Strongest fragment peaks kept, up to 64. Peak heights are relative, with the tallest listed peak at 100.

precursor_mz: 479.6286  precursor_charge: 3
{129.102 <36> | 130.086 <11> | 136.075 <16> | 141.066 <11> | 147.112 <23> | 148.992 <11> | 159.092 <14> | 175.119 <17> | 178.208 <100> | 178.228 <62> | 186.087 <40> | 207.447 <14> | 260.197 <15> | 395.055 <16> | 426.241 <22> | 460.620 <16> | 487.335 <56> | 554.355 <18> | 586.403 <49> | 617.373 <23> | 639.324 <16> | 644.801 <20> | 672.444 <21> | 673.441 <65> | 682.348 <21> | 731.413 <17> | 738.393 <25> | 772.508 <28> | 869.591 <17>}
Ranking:
- SK(gg)THAVLVALKR (0.99)
Calculated mass: 1435.8623 Da; Precursor mass error: +1.1 ppm; Explained intensity: 27%; Bonds covered: 7 of 11; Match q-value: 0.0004; Species: Homo sapiens; Precursor neutral mass: 1435.864 Da
Identified fragments: 175.119 -> y1 | 487.335 -> y4 | 586.403 -> y5 | 869.591 -> y8 | 554.355 -> y10++ | 639.324 -> b5 | 738.393 -> b6 | 426.241 -> b7++

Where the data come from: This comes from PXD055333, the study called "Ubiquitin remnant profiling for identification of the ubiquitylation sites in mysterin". Sample from Homo sapiens. Recorded for this sample: strain: HEK293T; material: cells; genotype: mysterin RZ finger mutant (H4509A) overexpression; extract: K-ε-GG ubiquitin remnant peptide enrichment. Cleavage enzyme: trypsin. Spectra from Orbitrap Fusion Lumos, fragmentation method HCD.